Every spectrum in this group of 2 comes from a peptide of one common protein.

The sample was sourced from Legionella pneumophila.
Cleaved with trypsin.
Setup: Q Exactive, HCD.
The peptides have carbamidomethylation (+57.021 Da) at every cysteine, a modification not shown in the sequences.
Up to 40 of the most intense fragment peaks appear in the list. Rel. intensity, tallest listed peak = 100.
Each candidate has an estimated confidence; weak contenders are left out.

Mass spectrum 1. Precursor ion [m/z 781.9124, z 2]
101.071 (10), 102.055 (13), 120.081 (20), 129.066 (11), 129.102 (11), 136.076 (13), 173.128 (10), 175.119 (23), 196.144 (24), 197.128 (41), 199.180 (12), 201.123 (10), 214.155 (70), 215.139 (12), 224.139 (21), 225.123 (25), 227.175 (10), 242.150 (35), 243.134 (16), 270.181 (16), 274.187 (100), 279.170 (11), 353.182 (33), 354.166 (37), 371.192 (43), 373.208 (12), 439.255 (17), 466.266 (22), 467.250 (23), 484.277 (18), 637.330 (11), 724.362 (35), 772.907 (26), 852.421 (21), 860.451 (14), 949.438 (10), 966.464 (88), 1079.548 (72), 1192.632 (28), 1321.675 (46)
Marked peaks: y2 (274.187), y8 (966.464), y9 (1079.548), a2 (214.155), y11 (1321.675), b3 (371.192), b3-NH3 (354.166), b2 (242.150), y6 (724.362), b3-H2O (353.182), y10 (1192.632), precursor-H2O²⁺ (772.907), b2-NH3 (225.123), y1 (175.119), b4-NH3 (467.250), b4-H2O (466.266), b2-H2O (224.139), y7 (852.421), immonium F (120.081), b4 (484.277), int IE (243.134), immonium E (102.055), int IE-CO (215.139), int II-CO (199.180), y5 (637.330), y8-NH3 (949.438), a1 (101.071), int II (227.175)
First choice: QIEIINQSFTDVR
Match probability: 0.99
Competing matches: n/a

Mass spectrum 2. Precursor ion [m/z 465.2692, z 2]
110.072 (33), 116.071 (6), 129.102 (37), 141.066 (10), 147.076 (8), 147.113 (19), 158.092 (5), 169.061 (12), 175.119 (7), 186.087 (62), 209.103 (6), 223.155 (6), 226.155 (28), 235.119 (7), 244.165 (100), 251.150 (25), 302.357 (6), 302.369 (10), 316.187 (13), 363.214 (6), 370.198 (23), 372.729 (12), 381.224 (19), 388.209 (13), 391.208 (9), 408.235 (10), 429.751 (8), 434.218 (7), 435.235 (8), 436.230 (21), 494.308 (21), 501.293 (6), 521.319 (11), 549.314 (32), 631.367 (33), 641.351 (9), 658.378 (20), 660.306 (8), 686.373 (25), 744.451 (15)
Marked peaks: y2 (244.165), b2 (186.087), y1-H2O (129.102), immonium H (110.072), y5 (631.367), b5 (549.314), y2-H2O (226.155), b6 (686.373), int LH (251.150), b4 (436.230), y4 (494.308), a6 (658.378), y3 (381.224), y1 (147.113), y6 (744.451), y5²⁺ (316.187), int HLH (388.209), b2-NH3 (169.061), y6²⁺ (372.729), a5 (521.319), a4 (408.235), y7²⁺ (429.751), int HP (235.119), y3-H2O (363.214), int LHLH (501.293), int LH-CO (223.155), a2 (158.092)
First choice: ANLHLHPK
Match probability: 0.99
Competing matches: n/a

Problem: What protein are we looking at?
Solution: VirK protein (C3928_04335, A0A0C9PG21).

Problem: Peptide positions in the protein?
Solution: ANLHLHPK (21-28), QIEIINQSFTDVR (48-60).

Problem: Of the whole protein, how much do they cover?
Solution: 16% of the sequence (21 out of 134 residues).